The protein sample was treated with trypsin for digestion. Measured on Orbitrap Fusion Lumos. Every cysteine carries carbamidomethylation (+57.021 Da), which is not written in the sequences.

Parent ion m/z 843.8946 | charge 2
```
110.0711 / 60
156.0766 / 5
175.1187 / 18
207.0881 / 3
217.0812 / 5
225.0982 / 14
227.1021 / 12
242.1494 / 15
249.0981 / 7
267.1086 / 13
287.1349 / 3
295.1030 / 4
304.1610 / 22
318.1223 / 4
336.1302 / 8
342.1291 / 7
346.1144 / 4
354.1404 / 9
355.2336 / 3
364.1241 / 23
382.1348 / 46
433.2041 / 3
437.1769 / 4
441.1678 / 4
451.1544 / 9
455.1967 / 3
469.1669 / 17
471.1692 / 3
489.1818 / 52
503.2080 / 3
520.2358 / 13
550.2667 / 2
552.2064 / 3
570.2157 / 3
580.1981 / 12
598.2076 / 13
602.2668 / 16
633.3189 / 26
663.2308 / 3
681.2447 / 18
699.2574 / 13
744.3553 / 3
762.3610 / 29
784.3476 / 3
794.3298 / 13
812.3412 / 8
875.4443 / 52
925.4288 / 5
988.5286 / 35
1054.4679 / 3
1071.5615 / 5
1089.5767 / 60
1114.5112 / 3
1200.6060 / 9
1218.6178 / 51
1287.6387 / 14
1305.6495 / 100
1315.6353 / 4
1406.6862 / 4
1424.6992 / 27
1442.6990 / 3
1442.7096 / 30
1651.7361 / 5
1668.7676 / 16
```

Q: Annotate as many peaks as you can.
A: 175.1187 -> y1+ +R; 304.1610 -> y2+ +E; 433.2041 -> y3+ +E; 520.2358 -> y4+ +S; 633.3189 -> y5+ +L; 762.3610 -> y6+ +E; 875.4443 -> y7+ +I; 988.5286 -> y8+ +I; 1089.5767 -> y9+ +T; 1218.6178 -> y10+ +E; 1305.6495 -> y11+ +S; 1442.7096 -> y12+ +H; 382.1348 -> b3+ +DEH; 469.1669 -> b4+ +S; 598.2076 -> b5+ +E; 699.2574 -> b6+ +T; 812.3412 -> b7+ +I; 925.4288 -> b8+ +I; 1054.4679 -> b9+ +E; 287.1349 -> y2-NH3+; 503.2080 -> y4-NH3+; 744.3553 -> y6-H2O+; 1071.5615 -> y9-H2O+; 1200.6060 -> y10-H2O+; 1287.6387 -> y11-H2O+; 1424.6992 -> y12-H2O+; 364.1241 -> b3-H2O+; 451.1544 -> b4-H2O+; 580.1981 -> b5-H2O+; 681.2447 -> b6-H2O+; 794.3298 -> b7-H2O+; 217.0812 -> a2+; 354.1404 -> a3+; 570.2157 -> a5+; 784.3476 -> a7+; 207.0881 -> internal HS-H2O; 225.0982 -> internal HS; 249.0981 -> internal EH-H2O; 267.1086 -> internal EH; 110.0711 -> imm. H

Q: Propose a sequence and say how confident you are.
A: DEHSETIIELSEER
Certainty: secure

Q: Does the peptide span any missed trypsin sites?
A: No, none.

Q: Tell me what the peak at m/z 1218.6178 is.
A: Ion y10+ is the peak at m/z 1218.6178: the last 10 residues (ETIIELSEER), charge 1+.

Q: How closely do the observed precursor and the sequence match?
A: m/z (calc) = 843.8945; error = +0.1 ppm.

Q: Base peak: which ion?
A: Peak m/z 1305.6495 -> y11+: the last 11 residues (SETIIELSEER), charge 1+.